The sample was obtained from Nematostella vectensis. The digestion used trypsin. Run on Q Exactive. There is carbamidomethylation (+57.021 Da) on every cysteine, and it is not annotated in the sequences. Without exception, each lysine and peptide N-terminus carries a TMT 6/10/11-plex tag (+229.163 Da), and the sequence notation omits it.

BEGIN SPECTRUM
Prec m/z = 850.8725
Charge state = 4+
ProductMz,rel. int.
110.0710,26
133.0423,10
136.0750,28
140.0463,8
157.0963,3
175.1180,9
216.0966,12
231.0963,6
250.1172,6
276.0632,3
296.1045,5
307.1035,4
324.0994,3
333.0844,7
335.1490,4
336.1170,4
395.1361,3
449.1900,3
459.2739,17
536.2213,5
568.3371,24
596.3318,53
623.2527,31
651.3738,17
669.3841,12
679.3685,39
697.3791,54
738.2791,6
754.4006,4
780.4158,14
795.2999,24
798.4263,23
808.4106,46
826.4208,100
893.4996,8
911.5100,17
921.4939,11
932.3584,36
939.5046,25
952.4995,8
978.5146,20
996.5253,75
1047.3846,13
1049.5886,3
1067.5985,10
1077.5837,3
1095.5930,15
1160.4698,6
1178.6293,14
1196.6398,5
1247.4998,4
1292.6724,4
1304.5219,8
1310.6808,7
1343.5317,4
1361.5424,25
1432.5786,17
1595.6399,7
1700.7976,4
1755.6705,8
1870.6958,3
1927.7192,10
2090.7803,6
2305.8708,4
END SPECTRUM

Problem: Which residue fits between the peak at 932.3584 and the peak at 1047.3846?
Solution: Gap: 115.0262 | Match: aspartate (D) | Residue mass: 115.0269

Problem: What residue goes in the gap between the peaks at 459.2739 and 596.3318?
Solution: A residue mass of 137.0589, that of histidine (H), matches the observed gap of 137.0579.

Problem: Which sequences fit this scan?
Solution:
- ATGHTEIGVTNYGDCYAGGSLDHGDSSNCR [99%]

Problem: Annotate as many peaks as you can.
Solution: 110.0710 (H immonium) | 133.0423 (C(cam) immonium) | 136.0750 (Y immonium) | 157.0963 (internal-GV) | 175.1180 (y1) | 216.0966 (internal-TN) | 231.0963 (internal-TE) | 276.0632 (internal-DC) | 296.1045 (internal-CY-CO) | 324.0994 (internal-CY) | 333.0844 (internal-GDC) | 335.1490 (y2) | 336.1170 (internal-YGD) | 395.1361 (internal-CYA) | 449.1900 (y3) | 459.2739 (b3) | 536.2213 (y4) | 568.3371 (a4) | 596.3318 (b4) | 623.2527 (y5) | 669.3841 (a5) | 679.3685 (b5-H2O) | 697.3791 (b5) | 738.2791 (y6) | 795.2999 (y7) | 798.4263 (a6) | 808.4106 (b6-H2O) | 826.4208 (b6) | 911.5100 (a7) | 921.4939 (b7-H2O) | 932.3584 (y8) | 939.5046 (b7) | 978.5146 (b8-H2O) | 996.5253 (b8) | 1047.3846 (y9) | 1067.5985 (a9) | 1077.5837 (b9-H2O) | 1095.5930 (b9) | 1160.4698 (y10) | 1178.6293 (b10-H2O) | 1196.6398 (b10) | 1247.4998 (y11) | 1292.6724 (b11-H2O) | 1304.5219 (y12) | 1310.6808 (b11) | 1343.5317 (y13-H2O) | 1361.5424 (y13) | 1432.5786 (y14) | 1595.6399 (y15) | 1755.6705 (y16) | 1870.6958 (y17) | 1927.7192 (y18) | 2090.7803 (y19) | 2305.8708 (y21)

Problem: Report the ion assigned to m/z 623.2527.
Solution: m/z 623.2527 is labelled y5, which refers to the last 5 residues (SSNCR), charge 1+.

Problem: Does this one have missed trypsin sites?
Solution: It has none.